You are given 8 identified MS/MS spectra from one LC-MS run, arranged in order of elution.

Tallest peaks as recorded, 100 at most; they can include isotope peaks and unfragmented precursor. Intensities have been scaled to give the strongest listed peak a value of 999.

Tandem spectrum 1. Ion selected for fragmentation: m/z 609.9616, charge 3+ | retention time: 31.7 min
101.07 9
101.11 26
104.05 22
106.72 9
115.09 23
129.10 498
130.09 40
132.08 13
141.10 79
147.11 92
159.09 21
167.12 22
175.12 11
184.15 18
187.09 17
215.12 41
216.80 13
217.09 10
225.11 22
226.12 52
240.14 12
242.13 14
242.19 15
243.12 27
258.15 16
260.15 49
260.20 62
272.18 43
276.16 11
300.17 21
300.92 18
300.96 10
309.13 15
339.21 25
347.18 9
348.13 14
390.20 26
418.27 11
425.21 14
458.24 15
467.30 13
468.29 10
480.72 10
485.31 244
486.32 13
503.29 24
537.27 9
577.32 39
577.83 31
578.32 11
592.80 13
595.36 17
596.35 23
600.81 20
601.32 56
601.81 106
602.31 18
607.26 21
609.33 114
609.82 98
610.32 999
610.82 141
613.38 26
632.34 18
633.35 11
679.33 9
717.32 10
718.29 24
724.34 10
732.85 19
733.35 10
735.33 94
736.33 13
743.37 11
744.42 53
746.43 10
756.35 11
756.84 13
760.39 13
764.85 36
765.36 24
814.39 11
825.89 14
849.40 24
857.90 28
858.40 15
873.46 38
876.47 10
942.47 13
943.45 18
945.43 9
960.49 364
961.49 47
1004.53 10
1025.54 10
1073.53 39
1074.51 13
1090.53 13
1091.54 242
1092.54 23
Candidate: LWGNHANQM[Oxidation]QEINEK
Assignment confidence: highly likely, 90%
Elemental formula: C77H118N24O26S
Mass error: +14.2 ppm
Measured neutral mass: 1826.863 Da
What each peak is: y1+ (147.11) | y2+ (276.16) | y3+ (390.20) | y4+ (503.29) | y5+ (632.34) | y6+ (760.39) | y13++ (764.85) | y14++ (857.90) | b2+ (300.17) | y1-H2O+ (129.10) | y1-NH3+ (130.09) | y2-H2O+ (258.15) | y3-NH3++ (187.09) | y6-NH3+ (743.37) | y13-CH4SO++ (732.85) | y13-NH3++ (756.35) | y14-CH4SO++ (825.89) | a2+ (272.18) | immonium Q (101.07) | immonium K (101.11) | immonium M (104.05) | immonium W (159.09) | y13-CH4SO++ 13C (733.35) | y13-NH3++ 13C (756.84) | y13++ 13C (765.36) | y14++ 13C (858.40)
Further peaks fit a co-eluting peptide: KMSEMQPQLK, 2+, precursor 610.32. Ions: b2+ (260.15) | y2+ (260.20) | b3+ (347.18) | y4+ (485.31) | y5+ (613.38) | b6+ (735.33) | y6+ (744.42) | y7+ (873.46) | y8+ (960.49) | b9+ (1073.53) | y9+ (1091.54)

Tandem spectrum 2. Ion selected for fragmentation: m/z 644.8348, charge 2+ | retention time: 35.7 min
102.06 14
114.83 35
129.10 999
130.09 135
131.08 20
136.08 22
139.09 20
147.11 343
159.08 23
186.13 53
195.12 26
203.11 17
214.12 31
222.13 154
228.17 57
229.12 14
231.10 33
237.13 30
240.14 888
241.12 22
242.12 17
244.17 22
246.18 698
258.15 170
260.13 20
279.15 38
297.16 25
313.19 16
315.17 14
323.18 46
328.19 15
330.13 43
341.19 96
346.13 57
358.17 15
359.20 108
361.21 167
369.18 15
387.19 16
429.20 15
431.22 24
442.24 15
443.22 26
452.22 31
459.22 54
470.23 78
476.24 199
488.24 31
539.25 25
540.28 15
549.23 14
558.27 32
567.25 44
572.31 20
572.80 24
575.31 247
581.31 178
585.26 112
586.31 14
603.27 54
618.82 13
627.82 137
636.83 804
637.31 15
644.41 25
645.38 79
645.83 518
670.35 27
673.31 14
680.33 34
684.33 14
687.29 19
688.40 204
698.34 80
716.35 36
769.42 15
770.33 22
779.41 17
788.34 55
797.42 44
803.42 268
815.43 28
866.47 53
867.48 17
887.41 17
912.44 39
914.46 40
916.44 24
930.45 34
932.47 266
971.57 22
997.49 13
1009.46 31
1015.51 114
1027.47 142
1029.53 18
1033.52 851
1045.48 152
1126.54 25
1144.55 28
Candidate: SATYGYVTTTPK
Assignment confidence: highly likely, 90%
Elemental formula: C58H89N13O20
Mass error: +15.8 ppm
Measured neutral mass: 1287.655 Da
What each peak is: y1+ (147.11) | y2+ (244.17) | y8+ (866.47) | y9+ (1029.53) | b2+ (159.08) | b3+ (260.13) | y1-H2O+ (129.10) | y1-NH3+ (130.09) | y3-NH3+ (328.19) | b3-H2O+ (242.12) | b10-H2O+ (1027.47) | a2+ (131.08) | immonium Y (136.08) | y8+ 13C (867.48)

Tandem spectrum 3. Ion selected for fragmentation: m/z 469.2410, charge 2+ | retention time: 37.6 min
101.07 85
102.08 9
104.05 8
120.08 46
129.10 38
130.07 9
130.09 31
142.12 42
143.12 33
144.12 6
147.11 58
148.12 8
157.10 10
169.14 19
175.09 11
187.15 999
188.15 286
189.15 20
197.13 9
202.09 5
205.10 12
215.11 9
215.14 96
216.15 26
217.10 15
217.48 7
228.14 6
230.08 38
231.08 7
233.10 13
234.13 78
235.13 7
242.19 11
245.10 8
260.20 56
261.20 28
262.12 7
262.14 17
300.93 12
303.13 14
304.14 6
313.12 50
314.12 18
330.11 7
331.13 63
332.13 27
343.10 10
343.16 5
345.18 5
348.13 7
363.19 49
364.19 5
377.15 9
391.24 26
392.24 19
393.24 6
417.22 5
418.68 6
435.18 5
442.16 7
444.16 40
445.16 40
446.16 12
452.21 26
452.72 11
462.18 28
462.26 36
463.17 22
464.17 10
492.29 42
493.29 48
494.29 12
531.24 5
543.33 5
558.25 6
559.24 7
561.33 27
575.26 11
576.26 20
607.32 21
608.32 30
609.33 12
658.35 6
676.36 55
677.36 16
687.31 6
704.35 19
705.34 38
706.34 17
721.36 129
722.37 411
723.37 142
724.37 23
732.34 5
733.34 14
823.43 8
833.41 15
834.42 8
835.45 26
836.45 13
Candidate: NFDVVTDK
Assignment confidence: highly likely, 90%
Elemental formula: C41H64N10O15
Mass error: +13.0 ppm
Measured neutral mass: 936.467 Da
What each peak is: y1+ (147.11) | y2+ (262.14) | y3+ (363.19) | y4+ (462.26) | y5+ (561.33) | y6+ (676.36) | y7+ (823.43) | b3+ (377.15) | y1-H2O+ (129.10) | y1-NH3+ (130.09) | y3-H2O+ (345.18) | y6-H2O+ (658.35) | b2-NH3+ (245.10) | a2+ (234.13) | immonium F (120.08) | y1+ 13C (148.12) | a2+ 13C (235.13) | y3+ 13C (364.19) | y6+ 13C (677.36)
Further peaks fit a co-eluting peptide: TINDTMLK, 2+, precursor 468.25. Ions: b2+ (215.14) | y2+ (260.20) | y3+ (391.24) | y4+ (492.29) | y5+ (607.32) | y6+ (721.36)

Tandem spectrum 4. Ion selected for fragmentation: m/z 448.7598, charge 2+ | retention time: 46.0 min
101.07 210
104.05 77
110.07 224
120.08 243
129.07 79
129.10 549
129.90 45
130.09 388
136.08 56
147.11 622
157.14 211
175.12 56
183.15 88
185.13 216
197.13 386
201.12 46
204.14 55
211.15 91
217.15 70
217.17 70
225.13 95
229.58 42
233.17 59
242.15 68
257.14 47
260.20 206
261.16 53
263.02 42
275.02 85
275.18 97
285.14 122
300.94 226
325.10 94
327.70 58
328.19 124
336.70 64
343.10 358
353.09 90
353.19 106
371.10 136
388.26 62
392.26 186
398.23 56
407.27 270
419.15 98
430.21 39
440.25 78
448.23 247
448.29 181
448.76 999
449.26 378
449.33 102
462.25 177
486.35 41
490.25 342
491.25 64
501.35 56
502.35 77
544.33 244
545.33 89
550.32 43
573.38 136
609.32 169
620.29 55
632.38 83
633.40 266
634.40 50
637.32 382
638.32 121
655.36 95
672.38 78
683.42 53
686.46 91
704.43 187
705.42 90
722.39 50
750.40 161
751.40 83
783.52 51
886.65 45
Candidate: [Gln->pyro-Glu]-QIQHFLK
Assignment confidence: almost certain, 99%
Elemental formula: C43H65N11O10
Mass error: +15.0 ppm
Measured neutral mass: 895.505 Da
What each peak is: y1+ (147.11) | y2+ (260.20) | y3+ (407.27) | y4+ (544.33) | y5+ (672.38) | y5++ (336.70) | b2+ (225.13) | b3+ (353.19) | b4+ (490.25) | b5+ (637.32) | b6+ (750.40) | y1-H2O+ (129.10) | y1-NH3+ (130.09) | y5-NH3+ (655.36) | y5-NH3++ (328.19) | b5-NH3+ (620.29) | a2+ (197.13) | a4+ (462.25) | a5+ (609.32) | precursor-NH3++ (440.25) | precursor++ (448.76) | internal IQ (242.15) | internal HF-CO (257.14) | internal FL (261.16) | internal HF (285.14) | internal HFL (398.23) | immonium Q (101.07) | immonium H (110.07) | immonium F (120.08) | precursor++ 13C (449.26) | b4+ 13C (491.25) | y4+ 13C (545.33) | b5+ 13C (638.32)

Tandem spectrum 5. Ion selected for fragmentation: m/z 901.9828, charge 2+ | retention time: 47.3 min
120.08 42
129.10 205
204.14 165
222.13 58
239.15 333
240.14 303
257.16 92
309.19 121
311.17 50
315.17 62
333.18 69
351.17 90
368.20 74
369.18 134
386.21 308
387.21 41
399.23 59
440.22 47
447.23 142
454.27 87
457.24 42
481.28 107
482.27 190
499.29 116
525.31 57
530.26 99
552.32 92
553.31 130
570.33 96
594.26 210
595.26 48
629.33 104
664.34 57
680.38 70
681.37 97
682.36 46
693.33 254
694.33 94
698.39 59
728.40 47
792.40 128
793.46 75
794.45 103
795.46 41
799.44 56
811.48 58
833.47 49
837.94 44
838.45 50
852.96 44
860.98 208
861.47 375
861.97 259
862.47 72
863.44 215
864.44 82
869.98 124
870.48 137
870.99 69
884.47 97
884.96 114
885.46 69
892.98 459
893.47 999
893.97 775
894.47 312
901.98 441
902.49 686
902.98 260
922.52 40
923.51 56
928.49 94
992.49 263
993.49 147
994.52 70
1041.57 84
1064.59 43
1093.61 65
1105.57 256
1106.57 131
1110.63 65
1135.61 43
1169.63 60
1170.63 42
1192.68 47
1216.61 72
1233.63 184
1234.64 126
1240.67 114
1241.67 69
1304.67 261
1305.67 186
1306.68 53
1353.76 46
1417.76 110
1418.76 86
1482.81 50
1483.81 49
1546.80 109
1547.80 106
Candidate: QKEIAQLEAVVM[Oxidation]NEGK
Assignment confidence: almost certain, 99%
Elemental formula: C76H131N21O27S
Mass error: +14.8 ppm
Measured neutral mass: 1801.951 Da
What each peak is: y2+ (204.14) | y3+ (333.18) | y4+ (447.23) | y5+ (594.26) | y6+ (693.33) | y7+ (792.40) | y8+ (863.44) | y9+ (992.49) | y10+ (1105.57) | y11+ (1233.63) | y12+ (1304.67) | y13+ (1417.76) | y14+ (1546.80) | y15++ (837.94) | b2+ (257.16) | b3+ (386.21) | b4+ (499.29) | b5+ (570.33) | b6+ (698.39) | b7+ (811.48) | b10+ (1110.63) | y1-H2O+ (129.10) | y3-H2O+ (315.17) | y5-CH4SO+ (530.26) | y6-CH4SO+ (629.33) | y7-CH4SO+ (728.40) | y8-CH4SO+ (799.44) | y9-CH4SO+ (928.49) | y10-CH4SO+ (1041.57) | y11-CH4SO+ (1169.63) | y11-NH3+ (1216.61) | y12-CH4SO+ (1240.67) | y13-CH4SO+ (1353.76) | b2-H2O+ (239.15) | b2-NH3+ (240.14) | b3-H2O+ (368.20) | b3-NH3+ (369.18) | b4-H2O+ (481.28) | b4-NH3+ (482.27) | b5-H2O+ (552.32) | b5-NH3+ (553.31) | b6-H2O+ (680.38) | b6-NH3+ (681.37) | b7-H2O+ (793.46) | b7-NH3+ (794.45) | b8-H2O+ (922.52) | b10-NH3+ (1093.61) | b11-NH3+ (1192.68) | precursor-CH4SO++ (869.98) | precursor-H2O++ (892.98) | precursor-NH3++ (893.47) | precursor++ (901.98) | internal EAVV (399.23) | b3+ 13C (387.21) | y5+ 13C (595.26) | y6+ 13C (694.33) | b7-NH3+ 13C (795.46) | y15++ 13C (838.45) | y8+ 13C (864.44) | precursor-CH4SO++ 13C (870.48) | precursor-CH4SO++ 13C2 (870.99) | precursor-NH3++ 13C (893.97) | precursor-NH3++ 13C2 (894.47) | precursor++ 13C (902.49) | y9+ 13C (993.49) | y10+ 13C (1106.57) | y11-CH4SO+ 13C (1170.63) | y11+ 13C (1234.64) | y12-CH4SO+ 13C (1241.67) | y12+ 13C (1305.67) | y12+ 13C2 (1306.68) | y13+ 13C (1418.76) | y14+ 13C (1547.80)

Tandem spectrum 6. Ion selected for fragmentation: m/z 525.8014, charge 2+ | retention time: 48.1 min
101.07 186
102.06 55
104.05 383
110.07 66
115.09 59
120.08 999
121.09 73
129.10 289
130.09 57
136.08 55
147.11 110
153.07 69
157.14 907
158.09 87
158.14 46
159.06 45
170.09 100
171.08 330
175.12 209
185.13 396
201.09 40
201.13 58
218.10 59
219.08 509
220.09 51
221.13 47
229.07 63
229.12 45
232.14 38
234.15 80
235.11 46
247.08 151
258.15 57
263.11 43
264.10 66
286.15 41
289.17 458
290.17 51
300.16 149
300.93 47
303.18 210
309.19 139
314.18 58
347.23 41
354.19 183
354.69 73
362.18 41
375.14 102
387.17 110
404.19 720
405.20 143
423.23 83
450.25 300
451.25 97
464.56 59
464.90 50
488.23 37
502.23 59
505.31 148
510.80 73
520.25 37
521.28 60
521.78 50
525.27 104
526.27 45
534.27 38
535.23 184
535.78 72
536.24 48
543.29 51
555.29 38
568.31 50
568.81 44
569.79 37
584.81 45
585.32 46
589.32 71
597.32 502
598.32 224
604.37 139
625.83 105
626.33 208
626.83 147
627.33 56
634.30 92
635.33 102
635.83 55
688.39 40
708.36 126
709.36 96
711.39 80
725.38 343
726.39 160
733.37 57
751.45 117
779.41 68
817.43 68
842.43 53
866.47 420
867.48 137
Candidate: AIDFVGTISK
Assignment confidence: almost certain, 99%
Elemental formula: C48H79N11O15
Mass error: +11.9 ppm
Measured neutral mass: 1049.588 Da
What each peak is: y1+ (147.11) | y2+ (234.15) | y3+ (347.23) | y6+ (604.37) | y7+ (751.45) | y8+ (866.47) | b2+ (185.13) | b3+ (300.16) | y1-H2O+ (129.10) | y1-NH3+ (130.09) | a2+ (157.14) | internal VGT (258.15) | internal DFV (362.18) | immonium F (120.08) | immonium F 13C (121.09) | a2+ 13C (158.14) | y8+ 13C (867.48)

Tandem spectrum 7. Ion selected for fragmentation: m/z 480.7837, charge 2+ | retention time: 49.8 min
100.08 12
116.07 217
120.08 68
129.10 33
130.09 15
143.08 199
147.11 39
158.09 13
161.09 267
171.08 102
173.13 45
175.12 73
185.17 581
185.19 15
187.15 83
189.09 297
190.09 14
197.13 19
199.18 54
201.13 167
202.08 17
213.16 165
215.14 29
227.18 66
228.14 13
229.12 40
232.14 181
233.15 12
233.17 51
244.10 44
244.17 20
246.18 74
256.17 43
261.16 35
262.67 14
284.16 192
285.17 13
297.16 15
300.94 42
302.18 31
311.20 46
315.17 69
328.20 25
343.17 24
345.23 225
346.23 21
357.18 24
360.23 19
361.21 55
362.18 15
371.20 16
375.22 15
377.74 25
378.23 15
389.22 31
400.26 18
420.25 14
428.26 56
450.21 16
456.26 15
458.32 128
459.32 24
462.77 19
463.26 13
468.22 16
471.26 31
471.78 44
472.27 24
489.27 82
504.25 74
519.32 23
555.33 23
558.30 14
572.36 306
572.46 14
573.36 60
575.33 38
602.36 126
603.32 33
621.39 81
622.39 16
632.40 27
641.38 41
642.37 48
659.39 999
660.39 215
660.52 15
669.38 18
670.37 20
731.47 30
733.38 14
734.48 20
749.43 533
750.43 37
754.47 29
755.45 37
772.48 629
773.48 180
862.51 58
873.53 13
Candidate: STLSNLLGR
Assignment confidence: almost certain, 99%
Elemental formula: C40H73N13O14
Mass error: +13.4 ppm
Measured neutral mass: 959.553 Da
What each peak is: y1+ (175.12) | y2+ (232.14) | y3+ (345.23) | y4+ (458.32) | y5+ (572.36) | y6+ (659.39) | y7+ (772.48) | y8+ (873.53) | b2+ (189.09) | b3+ (302.18) | y1-NH3+ (158.09) | y3-NH3+ (328.20) | y5-NH3+ (555.33) | y6-H2O+ (641.38) | y6-NH3+ (642.37) | y7-H2O+ (754.47) | y7-NH3+ (755.45) | y7-H2O++ (377.74) | y7-NH3++ (378.23) | b2-H2O+ (171.08) | b3-H2O+ (284.16) | b4-H2O+ (371.20) | a2+ (161.09) | precursor-H2O++ (471.78) | internal LS-CO (173.13) | internal TL-CO (187.15) | internal TL-H2O (197.13) | internal LL-CO (199.18) | internal LS (201.13) | internal SN (202.08) | internal TL (215.14) | internal LL (227.18) | internal NL (228.14) | internal LSN-H2O (297.16) | internal LSN (315.17) | internal LSNL (428.26) | b2+ 13C (190.09) | y2+ 13C (233.15) | b3-H2O+ 13C (285.17) | y3+ 13C (346.23) | y4+ 13C (459.32) | y5+ 13C (573.36) | y6+ 13C (660.39) | y7+ 13C (773.48)
Further peaks fit a co-eluting peptide: VIFLQDVK, 2+, precursor 481.30. Ions: y1+ (147.11) | b2+ (213.16) | y2+ (246.18) | b3+ (360.23) | y3+ (361.21) | y4+ (489.27) | y5+ (602.36) | y6+ (749.43) | y7+ (862.51)

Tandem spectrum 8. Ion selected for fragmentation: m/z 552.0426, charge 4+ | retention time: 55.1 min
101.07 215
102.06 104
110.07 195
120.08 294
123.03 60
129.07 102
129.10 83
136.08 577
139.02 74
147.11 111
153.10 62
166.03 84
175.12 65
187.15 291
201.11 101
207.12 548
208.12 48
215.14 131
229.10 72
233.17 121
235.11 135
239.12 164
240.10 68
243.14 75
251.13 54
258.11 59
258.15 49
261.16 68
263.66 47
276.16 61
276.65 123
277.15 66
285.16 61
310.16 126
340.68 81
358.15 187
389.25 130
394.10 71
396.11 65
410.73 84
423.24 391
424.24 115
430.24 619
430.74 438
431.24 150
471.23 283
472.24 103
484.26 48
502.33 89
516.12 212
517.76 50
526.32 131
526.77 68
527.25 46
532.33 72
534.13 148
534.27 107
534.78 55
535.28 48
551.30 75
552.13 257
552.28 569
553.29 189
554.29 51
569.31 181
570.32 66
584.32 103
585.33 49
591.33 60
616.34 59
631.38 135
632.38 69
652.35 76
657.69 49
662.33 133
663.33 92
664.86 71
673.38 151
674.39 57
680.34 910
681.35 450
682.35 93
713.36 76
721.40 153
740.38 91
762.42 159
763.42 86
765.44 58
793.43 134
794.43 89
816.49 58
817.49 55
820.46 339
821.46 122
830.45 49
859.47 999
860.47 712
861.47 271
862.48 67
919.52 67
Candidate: AYFLEHVNPNTVFFHTLR
Assignment confidence: almost certain, 99%
Elemental formula: C105H149N27O26
Mass error: +11.1 ppm
Measured neutral mass: 2204.141 Da
What each peak is: y1+ (175.12) | y3+ (389.25) | y4+ (526.32) | y4++ (263.66) | y5+ (673.38) | y6+ (820.46) | y6++ (410.73) | y7+ (919.52) | y10++ (616.34) | y16+++ (657.69) | b2+ (235.11) | y11-NH3++ (664.86) | a2+ (207.12) | immonium E (102.06) | immonium H (110.07) | immonium F (120.08) | immonium Y (136.08) | a2+ 13C (208.12) | y5+ 13C (674.39) | y6+ 13C (821.46)

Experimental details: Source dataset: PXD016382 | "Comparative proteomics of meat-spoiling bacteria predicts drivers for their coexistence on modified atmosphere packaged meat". Sample conditions: material: bacterial cells; medium: meat simulation medium; time: exponential growth phase. Proteolysis was carried out with trypsin. Fragment spectra were generated by HCD and measured on Q Exactive HF-X.